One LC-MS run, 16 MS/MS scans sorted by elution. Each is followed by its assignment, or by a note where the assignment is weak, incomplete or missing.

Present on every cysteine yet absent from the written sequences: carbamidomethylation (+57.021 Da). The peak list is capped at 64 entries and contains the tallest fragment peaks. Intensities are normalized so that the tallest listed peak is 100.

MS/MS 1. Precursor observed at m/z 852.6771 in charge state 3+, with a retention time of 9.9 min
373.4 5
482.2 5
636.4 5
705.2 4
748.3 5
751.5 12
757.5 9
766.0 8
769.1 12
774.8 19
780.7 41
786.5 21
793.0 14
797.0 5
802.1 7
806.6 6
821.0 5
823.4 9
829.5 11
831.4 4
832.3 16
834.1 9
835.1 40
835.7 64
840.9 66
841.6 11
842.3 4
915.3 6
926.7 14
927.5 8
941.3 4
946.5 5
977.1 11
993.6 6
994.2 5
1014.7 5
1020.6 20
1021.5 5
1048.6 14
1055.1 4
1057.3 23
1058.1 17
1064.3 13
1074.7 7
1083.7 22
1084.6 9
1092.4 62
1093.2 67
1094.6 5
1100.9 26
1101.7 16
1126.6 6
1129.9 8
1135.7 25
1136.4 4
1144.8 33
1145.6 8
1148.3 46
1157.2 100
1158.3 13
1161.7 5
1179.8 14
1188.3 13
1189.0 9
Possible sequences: unknown

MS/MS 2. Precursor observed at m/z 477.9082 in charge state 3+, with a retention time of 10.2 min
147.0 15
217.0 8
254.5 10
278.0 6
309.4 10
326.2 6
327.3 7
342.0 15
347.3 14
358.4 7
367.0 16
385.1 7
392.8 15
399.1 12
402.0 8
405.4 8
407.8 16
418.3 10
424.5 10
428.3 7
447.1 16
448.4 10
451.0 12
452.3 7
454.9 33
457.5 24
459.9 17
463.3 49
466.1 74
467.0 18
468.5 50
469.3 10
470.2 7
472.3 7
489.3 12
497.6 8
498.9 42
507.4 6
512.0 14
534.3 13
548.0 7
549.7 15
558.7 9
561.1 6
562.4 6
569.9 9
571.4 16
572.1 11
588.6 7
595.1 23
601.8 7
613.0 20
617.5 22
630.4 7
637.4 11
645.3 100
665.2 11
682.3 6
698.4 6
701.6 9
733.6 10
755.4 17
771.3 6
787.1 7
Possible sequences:
- AATDKAAADQAAAEK (very high)
Peak annotations: y13^2 (645.3), b10-H2O^2 (463.3), b11-H2O^2 (498.9), y12^2 (595.1), y6 (617.5), y7^2 (367.0), y1 (147.0), y3 (347.3), y5 (489.3), y4 (418.3), y6^2 (309.4)

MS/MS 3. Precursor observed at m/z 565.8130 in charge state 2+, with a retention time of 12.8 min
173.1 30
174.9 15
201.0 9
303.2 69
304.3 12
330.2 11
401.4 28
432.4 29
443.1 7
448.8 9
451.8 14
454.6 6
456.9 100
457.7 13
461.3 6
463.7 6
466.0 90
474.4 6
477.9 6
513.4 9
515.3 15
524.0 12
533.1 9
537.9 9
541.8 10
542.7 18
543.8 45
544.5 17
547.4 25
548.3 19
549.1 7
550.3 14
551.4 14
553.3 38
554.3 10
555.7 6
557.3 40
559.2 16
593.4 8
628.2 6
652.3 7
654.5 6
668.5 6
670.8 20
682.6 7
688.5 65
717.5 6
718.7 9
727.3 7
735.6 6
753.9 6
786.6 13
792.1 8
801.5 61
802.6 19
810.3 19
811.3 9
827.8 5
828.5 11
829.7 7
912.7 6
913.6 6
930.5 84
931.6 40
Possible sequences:
- TVELQQEKR (high)
Peak annotations: y7^2 (466.0), y7 (930.5), y2 (303.2), y5 (688.5), y6 (801.5), y7 isotope (931.6), precursor-H2O^2 (557.3), a2 (173.1), y3 (432.4), y6^2 (401.4), b7-H2O (810.3), y6 isotope (802.6), y8^2 (515.3), b7 (828.5), b3 (330.2), b2 (201.0), b7-H2O isotope (811.3), b4 (443.1), b7 isotope (829.7), b6-NH3 (682.6), y7-NH3 (913.6), y7-H2O (912.7)

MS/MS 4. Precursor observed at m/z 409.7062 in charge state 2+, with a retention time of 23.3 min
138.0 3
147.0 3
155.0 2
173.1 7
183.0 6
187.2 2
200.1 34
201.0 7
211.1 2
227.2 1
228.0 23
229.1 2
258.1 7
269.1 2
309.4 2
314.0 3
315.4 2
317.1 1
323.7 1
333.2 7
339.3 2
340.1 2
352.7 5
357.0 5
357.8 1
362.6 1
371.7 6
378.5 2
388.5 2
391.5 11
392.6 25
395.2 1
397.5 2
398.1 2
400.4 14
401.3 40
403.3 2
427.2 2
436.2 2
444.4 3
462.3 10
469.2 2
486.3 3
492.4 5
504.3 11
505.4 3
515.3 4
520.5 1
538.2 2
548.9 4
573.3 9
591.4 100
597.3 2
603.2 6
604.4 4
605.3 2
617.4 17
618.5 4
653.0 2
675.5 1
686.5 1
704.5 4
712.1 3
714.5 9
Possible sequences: unknown

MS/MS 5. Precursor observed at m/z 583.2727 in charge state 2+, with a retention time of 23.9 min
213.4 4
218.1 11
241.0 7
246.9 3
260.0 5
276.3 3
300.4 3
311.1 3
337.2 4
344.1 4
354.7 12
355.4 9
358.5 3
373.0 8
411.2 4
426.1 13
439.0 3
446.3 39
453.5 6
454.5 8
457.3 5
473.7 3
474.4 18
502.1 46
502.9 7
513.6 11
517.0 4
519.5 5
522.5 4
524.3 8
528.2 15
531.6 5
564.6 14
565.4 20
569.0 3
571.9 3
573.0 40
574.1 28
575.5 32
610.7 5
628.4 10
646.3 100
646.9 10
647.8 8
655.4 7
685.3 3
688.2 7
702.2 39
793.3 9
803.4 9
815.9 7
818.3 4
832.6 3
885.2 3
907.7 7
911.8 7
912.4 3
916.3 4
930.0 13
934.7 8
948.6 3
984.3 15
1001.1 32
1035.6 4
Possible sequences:
- EENFAEEVAK (high)
Peak annotations: y6 (646.3), b4-H2O (502.1), b6-H2O (702.2), y4 (446.3), y5 (575.5), y2 (218.1), y6-H2O (628.4), y7 (793.3), b3 (373.0), b2-H2O (241.0)

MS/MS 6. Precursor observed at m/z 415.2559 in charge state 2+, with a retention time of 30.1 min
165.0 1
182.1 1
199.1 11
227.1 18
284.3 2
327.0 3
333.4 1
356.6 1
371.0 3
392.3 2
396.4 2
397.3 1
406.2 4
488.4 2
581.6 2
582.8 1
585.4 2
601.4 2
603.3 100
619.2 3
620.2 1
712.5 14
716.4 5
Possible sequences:
- LIDKLEV (very low)
- LIDKIEV (very low)
- ILDKIEV (very low)
Peak annotations under the best match: y5 (603.3), b2 (227.1), b6 (712.5), a2 (199.1), y6 (716.4), precursor-H2O^2 (406.2), y4 (488.4)

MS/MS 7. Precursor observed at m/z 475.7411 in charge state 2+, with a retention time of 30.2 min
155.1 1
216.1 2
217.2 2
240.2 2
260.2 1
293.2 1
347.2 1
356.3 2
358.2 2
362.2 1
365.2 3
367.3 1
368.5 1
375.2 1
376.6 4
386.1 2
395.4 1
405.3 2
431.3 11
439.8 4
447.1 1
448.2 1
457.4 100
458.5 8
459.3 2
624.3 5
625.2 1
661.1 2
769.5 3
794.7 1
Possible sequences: unknown

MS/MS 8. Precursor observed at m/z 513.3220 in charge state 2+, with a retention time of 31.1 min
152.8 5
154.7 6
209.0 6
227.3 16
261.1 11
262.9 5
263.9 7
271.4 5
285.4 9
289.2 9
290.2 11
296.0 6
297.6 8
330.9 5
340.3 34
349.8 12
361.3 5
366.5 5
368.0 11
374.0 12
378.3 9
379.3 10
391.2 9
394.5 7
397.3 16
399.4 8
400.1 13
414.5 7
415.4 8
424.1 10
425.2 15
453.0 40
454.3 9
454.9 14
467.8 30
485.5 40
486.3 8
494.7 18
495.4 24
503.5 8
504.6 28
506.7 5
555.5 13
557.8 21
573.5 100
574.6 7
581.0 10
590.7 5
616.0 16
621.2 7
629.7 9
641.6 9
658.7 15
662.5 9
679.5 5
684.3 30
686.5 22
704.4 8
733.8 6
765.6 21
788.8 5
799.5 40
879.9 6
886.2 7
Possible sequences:
- IILLGTPGGGK (high)
Peak annotations: y7 (573.5), y9 (799.5), b3 (340.3), precursor-H2O^2 (504.6), y8 (686.5), b8 (765.6), b2 (227.3), y7-H2O (555.5), y3 (261.1), y5 (415.4), y7 isotope (574.6)

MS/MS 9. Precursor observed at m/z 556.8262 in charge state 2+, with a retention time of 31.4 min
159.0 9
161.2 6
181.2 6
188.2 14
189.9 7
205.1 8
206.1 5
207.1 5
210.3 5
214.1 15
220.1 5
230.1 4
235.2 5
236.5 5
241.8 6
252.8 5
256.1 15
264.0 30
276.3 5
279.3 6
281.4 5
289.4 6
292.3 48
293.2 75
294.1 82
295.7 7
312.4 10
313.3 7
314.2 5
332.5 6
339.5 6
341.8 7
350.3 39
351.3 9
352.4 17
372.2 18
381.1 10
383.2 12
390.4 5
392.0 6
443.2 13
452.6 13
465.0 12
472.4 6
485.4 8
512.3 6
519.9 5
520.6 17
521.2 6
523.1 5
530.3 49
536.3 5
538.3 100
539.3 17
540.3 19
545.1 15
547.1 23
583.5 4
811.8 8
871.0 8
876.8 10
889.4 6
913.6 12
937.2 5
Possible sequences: no peptide assigned

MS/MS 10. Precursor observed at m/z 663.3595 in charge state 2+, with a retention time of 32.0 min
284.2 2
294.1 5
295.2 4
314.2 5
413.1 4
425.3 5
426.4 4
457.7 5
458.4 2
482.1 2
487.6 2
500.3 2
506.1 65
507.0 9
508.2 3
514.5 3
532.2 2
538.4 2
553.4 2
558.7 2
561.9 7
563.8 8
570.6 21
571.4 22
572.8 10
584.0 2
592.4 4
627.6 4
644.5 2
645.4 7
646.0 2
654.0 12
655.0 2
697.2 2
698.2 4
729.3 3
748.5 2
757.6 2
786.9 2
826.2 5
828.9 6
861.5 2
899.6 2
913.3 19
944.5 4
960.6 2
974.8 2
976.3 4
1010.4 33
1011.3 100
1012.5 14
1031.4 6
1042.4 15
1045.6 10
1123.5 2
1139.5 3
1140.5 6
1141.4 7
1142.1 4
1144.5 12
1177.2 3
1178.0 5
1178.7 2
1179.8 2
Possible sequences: unassigned

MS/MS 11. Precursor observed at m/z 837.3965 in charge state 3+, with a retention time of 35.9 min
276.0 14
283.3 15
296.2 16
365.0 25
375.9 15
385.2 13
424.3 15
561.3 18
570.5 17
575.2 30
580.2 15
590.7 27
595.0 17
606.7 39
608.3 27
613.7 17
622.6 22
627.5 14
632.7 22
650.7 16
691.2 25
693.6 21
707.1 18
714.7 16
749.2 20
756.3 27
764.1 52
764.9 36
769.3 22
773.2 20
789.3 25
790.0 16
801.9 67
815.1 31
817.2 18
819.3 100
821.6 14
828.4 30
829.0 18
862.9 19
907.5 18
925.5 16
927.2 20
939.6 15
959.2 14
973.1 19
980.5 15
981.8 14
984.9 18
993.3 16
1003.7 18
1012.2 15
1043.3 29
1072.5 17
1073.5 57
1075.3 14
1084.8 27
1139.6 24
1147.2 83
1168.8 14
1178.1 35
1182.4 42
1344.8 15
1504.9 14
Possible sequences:
- GVDADLADRVTEGNLDEM(ox)VEFAK (low)
Peak annotations: b21^2 (1147.2), b20^2 (1073.5), b15^2 (764.1), b22^2 (1182.4), y10^2 (606.7), y19^2 (1084.8), y3 (365.0), b13^2 (650.7), b16^2 (821.6)

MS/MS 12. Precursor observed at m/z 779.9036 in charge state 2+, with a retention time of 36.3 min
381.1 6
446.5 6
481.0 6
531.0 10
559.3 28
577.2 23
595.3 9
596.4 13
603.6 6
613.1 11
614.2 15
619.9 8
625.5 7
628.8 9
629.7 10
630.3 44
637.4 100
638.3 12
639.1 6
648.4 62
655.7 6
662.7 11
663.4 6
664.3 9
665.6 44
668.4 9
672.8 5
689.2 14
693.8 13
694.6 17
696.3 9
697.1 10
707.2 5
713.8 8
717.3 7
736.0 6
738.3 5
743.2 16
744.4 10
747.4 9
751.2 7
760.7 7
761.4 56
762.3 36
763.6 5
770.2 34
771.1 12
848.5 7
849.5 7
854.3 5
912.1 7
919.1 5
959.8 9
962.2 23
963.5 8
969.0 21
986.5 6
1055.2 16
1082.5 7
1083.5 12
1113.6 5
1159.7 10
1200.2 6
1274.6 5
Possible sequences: no reliable match

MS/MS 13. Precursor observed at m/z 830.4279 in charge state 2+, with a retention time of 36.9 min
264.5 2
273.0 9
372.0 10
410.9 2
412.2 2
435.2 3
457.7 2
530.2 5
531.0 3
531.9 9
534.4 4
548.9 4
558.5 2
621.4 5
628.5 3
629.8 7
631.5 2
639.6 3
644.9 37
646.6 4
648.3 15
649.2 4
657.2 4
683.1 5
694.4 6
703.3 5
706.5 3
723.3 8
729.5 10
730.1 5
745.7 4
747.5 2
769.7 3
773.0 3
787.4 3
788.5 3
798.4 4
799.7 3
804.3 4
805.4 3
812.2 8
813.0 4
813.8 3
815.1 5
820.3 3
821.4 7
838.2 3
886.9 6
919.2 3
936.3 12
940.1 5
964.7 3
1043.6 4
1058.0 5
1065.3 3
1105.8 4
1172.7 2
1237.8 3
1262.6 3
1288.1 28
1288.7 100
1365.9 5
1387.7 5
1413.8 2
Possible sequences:
- NSAVPM(ox)LDITNLEAR (moderate)
Peak annotations: y11 (1288.7), y11^2 (644.9), b4 (372.0), b7 (729.5), b3 (273.0), precursor-H2O^2 (821.4), y12^2 (694.4), y12 (1387.7), y6 (703.3), y7-H2O (798.4), b11 (1172.7)

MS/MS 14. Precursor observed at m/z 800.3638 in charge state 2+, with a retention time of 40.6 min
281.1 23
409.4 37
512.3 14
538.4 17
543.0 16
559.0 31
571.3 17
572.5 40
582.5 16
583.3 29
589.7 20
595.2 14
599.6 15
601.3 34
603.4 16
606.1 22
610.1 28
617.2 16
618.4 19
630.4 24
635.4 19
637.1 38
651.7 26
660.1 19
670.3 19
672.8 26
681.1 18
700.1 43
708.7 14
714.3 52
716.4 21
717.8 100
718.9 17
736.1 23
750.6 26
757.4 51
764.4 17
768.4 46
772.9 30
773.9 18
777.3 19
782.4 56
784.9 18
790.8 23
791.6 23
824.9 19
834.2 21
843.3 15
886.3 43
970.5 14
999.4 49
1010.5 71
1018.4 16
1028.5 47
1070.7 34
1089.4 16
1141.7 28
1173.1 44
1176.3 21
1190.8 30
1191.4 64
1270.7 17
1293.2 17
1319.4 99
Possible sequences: no confident match

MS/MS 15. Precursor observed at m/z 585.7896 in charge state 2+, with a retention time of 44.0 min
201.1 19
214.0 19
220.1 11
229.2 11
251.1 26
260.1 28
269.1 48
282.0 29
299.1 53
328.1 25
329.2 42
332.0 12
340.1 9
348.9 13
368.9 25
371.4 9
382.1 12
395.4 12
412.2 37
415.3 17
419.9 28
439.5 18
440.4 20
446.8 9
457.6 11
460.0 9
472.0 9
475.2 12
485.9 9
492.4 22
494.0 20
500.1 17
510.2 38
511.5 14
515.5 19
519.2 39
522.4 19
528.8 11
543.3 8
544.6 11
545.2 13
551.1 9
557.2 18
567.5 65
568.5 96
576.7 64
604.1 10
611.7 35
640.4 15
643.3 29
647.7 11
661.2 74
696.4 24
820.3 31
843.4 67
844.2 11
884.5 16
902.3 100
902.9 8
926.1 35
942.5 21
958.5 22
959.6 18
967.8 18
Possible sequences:
- VEVM(ox)TGDYLK (low)
Peak annotations: y7 (843.4), precursor-H2O^2 (576.7), y2 (260.1), b3 (328.1), y6 (696.4), y8 (942.5), a2 (201.1), y6^2 (348.9), b4 (475.2), y7 isotope (844.2), b2 (229.2)

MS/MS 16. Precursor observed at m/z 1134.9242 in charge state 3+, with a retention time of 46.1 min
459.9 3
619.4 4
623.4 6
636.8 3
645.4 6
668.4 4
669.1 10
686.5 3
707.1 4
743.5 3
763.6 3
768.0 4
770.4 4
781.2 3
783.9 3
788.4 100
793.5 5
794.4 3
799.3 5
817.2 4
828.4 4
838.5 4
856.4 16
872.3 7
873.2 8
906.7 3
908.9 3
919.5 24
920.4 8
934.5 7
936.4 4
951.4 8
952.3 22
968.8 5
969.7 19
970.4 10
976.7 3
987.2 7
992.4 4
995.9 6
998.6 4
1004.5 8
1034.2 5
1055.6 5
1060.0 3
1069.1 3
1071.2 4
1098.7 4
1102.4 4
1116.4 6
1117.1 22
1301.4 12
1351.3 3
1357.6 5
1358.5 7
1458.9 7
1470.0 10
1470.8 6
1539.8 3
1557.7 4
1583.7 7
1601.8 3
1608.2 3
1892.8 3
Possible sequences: no reliable match

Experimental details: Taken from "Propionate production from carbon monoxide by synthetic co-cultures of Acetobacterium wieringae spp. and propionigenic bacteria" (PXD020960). Organisms in this study: Acetobacterium wieringae and Anaerotignum neopropionicum DSM 3847. Sample details: strain: Acetobacterium wieringae strain JM + Anaerotignum neopropionicum DSM 3847; material: cell pellet; treatment: carbon monoxide with 20 mM acetate; medium: basal medium with 1 mM formate, 0.1 g/L yeast extract, 20 mM acetate, CO/N2/CO2 (50:30:20) headspace; time: day 15; extract: SDS lysate, in-gel trypsin digest; fraction: gel slice 3. Enzyme used for proteolysis: trypsin. Recorded with CID fragmentation (instrument: LTQ Orbitrap). Fragment m/z values are accurate only to about 0.5.